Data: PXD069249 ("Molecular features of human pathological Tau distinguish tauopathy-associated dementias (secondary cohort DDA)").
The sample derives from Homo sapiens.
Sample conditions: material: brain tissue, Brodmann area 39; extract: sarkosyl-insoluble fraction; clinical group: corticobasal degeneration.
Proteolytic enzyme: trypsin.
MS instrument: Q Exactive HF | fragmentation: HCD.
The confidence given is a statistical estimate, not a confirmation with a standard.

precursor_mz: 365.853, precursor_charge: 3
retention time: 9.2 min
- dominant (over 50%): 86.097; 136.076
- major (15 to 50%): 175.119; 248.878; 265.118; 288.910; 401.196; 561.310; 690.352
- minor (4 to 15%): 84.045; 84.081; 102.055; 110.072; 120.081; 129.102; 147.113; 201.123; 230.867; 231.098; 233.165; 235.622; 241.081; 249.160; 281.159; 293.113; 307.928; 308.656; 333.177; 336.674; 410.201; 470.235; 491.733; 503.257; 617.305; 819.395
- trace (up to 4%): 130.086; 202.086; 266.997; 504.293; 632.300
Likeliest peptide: LYEEGSNKR - confident
Mods: none
Elemental formula: C46H74N14O17
Calculated monoisotopic mass: 1094.5356 Da
Explained intensity: 64%
Backbone bonds with an ion: 6 of 8
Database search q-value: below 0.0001
Protein's organism: Homo sapiens
Identified fragments:
E-H2O immonium: 84.045
K-NH3 immonium: 84.081
L/I immonium: 86.097
E immonium: 102.055
Y immonium: 136.076
y1+: 175.119
a2+: 249.160
int YE-CO: 265.118
y5++: 281.159
int YE: 293.113
y6-H2O++: 336.674
y7-H2O++: 401.196
y7++: 410.201
y8++: 491.733
y4+: 504.293
y5+: 561.310
y6+: 690.352
y7+: 819.395